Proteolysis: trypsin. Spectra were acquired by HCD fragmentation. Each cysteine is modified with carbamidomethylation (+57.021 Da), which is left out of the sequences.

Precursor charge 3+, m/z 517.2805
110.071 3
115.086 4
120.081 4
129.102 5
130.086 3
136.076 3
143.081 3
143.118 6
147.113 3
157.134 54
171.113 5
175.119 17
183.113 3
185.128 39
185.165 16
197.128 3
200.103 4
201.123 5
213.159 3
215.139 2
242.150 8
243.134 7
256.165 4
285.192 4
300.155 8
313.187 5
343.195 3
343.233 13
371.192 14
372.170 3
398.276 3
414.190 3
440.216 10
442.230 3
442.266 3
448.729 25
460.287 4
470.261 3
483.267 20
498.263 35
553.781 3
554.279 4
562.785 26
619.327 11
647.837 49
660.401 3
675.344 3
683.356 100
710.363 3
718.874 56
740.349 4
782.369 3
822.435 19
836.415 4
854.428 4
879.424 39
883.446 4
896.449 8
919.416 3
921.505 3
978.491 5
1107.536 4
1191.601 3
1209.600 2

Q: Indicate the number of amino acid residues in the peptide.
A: Number of residues: 14.

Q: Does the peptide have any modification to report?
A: Modifications to report: none.

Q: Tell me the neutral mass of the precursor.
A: First m/z − 1.00728, then × 3: 1548.820 Da.

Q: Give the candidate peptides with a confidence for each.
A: LAAGLEVPCRPPNR (prob. 0.99)

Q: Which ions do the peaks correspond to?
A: internal AA-CO at 115.09; internal AA at 143.08; internal GL-CO at 143.12; a2 at 157.13; internal GL at 171.11; y1 at 175.12; b2 at 185.13; internal VP at 197.13; internal AAG at 200.10; internal LE-CO at 215.14; internal AGL at 242.15; internal LE at 243.13; b3 at 256.17; a4 at 285.19; internal GLE at 300.16; b4 at 313.19; internal AGLE at 371.19; internal PCR at 414.19; y7-NH3²⁺ at 440.22; y7²⁺ at 448.73; y4 at 483.27; y8²⁺ at 498.26; y9-H2O²⁺ at 553.78; y9-H2O²⁺+i at 554.28; y9²⁺ at 562.79; y10²⁺ at 619.33; y11²⁺ at 647.84; y12²⁺ at 683.36; y13-NH3²⁺ at 710.36; y13²⁺ at 718.87; y6-NH3 at 782.37; y7-NH3 at 879.42; y7 at 896.45; y8-NH3 at 978.49; y9-NH3 at 1107.54

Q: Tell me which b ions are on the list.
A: b2, b3 and b4.